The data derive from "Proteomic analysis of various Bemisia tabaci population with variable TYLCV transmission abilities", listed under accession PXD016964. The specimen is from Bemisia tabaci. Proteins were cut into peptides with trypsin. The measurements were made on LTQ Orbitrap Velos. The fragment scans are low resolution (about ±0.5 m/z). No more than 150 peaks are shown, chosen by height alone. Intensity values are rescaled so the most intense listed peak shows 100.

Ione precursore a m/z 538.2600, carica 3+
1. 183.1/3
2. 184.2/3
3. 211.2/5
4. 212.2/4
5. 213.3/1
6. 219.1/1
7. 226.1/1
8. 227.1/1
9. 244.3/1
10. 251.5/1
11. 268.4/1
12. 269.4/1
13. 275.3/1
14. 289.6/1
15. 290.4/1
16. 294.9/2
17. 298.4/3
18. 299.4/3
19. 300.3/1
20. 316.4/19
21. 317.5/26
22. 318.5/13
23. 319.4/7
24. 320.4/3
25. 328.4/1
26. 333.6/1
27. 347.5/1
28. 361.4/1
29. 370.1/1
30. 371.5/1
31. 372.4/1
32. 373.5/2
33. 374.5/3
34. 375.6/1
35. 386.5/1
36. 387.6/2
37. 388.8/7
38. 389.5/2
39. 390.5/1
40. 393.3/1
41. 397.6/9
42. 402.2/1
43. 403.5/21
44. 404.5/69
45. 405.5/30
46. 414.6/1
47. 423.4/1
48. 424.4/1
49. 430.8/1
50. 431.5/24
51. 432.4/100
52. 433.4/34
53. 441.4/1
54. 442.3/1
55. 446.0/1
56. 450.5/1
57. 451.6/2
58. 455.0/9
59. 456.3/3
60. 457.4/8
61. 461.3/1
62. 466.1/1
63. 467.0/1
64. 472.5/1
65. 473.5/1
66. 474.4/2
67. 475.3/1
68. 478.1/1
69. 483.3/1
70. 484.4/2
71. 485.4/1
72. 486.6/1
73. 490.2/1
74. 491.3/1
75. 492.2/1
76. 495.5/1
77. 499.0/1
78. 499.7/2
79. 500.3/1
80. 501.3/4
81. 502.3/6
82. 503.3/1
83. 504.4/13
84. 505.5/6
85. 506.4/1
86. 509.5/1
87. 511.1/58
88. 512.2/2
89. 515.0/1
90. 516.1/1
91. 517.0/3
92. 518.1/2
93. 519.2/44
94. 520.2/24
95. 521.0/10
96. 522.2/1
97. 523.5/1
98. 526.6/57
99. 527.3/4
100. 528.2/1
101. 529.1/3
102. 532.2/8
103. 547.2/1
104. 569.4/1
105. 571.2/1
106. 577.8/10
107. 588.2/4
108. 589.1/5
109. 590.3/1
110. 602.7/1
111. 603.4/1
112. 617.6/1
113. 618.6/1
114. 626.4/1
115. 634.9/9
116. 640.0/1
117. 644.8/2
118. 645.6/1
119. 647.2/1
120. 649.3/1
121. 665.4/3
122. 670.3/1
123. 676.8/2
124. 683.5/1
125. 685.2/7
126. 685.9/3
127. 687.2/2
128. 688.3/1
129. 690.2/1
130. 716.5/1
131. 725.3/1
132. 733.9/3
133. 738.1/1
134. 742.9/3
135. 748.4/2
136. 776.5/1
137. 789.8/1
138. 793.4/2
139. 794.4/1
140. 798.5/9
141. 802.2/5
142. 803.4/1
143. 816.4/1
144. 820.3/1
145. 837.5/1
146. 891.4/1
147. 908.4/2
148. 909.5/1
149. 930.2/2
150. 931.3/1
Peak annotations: 504.4 y8^2; 577.8 y9^2; 634.9 y10^2; 397.6 y6^2; 455.0 y7^2; 457.4 y11^3; 685.2 y11^2; 502.3 y4; 588.2 b5-H2O; 665.4 y5; 742.9 y12^2; 484.4 y4-H2O; 687.2 b6-H2O; 908.4 y7; 503.3 y4 M+1; 688.3 b6-H2O M+1; 909.5 y7 M+1
ID: QDTNM[Oxidation]VDQYLNKK (confidence 90%)
Mods: oxidation on M5; Formula: C67H109N19O25S; Source protein: Cytosolic fatty-acid binding proteins domain-containing protein (BEMITA_LOCUS4708, A0A9P0A8C8); Location: 49-61; Taxon: Bemisia tabaci; Neutral mass: 1611.758 Da; Order taken from the database: L10-K13